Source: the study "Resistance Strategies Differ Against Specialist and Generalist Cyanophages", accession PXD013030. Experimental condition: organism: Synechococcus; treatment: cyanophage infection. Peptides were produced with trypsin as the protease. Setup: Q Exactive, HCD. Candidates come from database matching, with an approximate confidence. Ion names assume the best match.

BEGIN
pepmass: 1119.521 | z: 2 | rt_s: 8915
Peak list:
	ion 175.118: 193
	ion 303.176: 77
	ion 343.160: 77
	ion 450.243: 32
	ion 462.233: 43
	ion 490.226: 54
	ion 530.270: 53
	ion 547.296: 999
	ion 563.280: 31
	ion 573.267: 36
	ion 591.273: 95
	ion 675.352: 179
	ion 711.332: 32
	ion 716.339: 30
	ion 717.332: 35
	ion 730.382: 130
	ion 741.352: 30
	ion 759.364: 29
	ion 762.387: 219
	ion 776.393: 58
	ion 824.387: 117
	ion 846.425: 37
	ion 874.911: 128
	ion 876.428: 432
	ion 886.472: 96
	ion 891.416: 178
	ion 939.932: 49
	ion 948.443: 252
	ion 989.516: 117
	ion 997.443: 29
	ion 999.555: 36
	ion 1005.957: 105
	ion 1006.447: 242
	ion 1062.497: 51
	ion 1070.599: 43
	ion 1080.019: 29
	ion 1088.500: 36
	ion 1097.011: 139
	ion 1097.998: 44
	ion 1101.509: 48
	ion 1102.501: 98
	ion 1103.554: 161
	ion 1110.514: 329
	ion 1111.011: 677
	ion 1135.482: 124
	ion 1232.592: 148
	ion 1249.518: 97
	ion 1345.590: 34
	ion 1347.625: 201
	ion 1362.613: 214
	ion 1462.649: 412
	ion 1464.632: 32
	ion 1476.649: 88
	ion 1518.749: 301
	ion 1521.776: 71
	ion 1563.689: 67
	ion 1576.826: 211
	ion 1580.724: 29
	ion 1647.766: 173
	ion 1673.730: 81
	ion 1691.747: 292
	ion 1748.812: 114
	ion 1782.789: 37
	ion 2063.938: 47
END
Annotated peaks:
ion	m/z
y1	175.118
y2	303.176
b4	343.160
y3	450.243
a5	462.233
b5	490.226
y4-NH3	530.270
y4	547.296
a6	563.280
b6-H2O	573.267
b6	591.273
y5	675.352
b7-NH3	759.364
y6	762.387
b7	776.393
y13^2	824.387
y14^2	874.911
y7	876.428
b8	891.416
y15-NH3^2	939.932
y15^2	948.443
y8	989.516
y16-NH3^2	997.443
y16^2	1005.957
b9	1006.447
y17^2	1062.497
y9	1103.554
precursor-H2O^2	1110.514
precursor-NH3^2	1111.011
b10	1135.482
y10	1232.592
b11	1249.518
b12-NH3	1345.590
y11	1347.625
b12	1362.613
y12	1462.649
b13	1476.649
b14	1563.689
y13	1647.766
b15-H2O	1673.730
b15	1691.747
y14	1748.812
b18	2063.938
Potential peptides:
1. GGLDFTK[Carbamidomethyl]DDENINSQPFQR 0.90
PTMs: carbamidomethylation on K7; Formula: C95H144N28O35; Calculated monoisotopic mass: 2237.0349 Da; Intensity explained: 82%; Bond coverage: 17 of 18; Measured neutral mass: 2237.027 Da; Residues whose order the peaks leave open: none